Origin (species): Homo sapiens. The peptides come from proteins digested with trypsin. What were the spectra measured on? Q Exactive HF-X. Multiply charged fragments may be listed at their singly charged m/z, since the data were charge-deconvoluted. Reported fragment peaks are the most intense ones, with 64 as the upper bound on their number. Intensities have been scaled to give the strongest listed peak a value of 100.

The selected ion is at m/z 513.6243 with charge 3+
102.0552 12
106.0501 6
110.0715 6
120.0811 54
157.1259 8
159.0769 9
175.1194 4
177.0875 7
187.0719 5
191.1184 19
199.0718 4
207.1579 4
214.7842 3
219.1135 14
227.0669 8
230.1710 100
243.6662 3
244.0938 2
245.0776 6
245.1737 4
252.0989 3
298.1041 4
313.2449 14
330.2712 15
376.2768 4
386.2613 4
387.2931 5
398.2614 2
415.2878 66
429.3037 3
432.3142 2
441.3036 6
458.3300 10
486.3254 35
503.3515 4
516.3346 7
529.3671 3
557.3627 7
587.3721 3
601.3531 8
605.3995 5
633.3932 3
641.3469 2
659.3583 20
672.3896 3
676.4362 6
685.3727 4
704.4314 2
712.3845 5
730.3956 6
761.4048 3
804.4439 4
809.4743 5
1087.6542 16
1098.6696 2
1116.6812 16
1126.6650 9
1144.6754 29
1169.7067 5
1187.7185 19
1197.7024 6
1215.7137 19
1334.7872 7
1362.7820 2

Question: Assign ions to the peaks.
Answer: 106.0501 y1 +S, 177.0875 y2 +A, 809.4743 y6, 415.2878 b2 +GK[TMT6plex], 659.3583 b4 +ED, 730.3956 b5 +A, 1144.6754 b7 +GK[TMT6plex], 1215.7137 b8 +A, 1362.7820 b9 +F, 159.0769 y2-18, 398.2614 b2-17, 641.3469 b4-18, 712.3845 b5-18, 1126.6650 b7-18, 1197.7024 b8-18, 387.2931 a2, 516.3346 a3, 1116.6812 a7, 1187.7185 a8, 1334.7872 a9, 244.0938 internal DAG, 486.3254 internal AGK[TMT6plex], 557.3627 internal AGK[TMT6plex]A, 601.3531 internal DAGK[TMT6plex], 633.3932 internal GK[TMT6plex]AF, 102.0552 imm E, 120.0811 imm F, 230.1710 intact tag

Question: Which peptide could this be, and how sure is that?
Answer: GK[TMT6plex]EDAGK[TMT6plex]AFAS
Posterior probability: 99%
Other contenders: none

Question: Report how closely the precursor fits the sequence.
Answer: The theoretical m/z is 513.6241, which gives an error of +0.3 ppm.

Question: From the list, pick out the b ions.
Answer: b2, b4, b5, b7, b8 and b9.

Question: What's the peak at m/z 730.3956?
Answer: The annotation at m/z 730.3956 is b5, which stands for the first 5 residues (GKEDA), charge 1+.

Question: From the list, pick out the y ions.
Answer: y1, y2 and y6.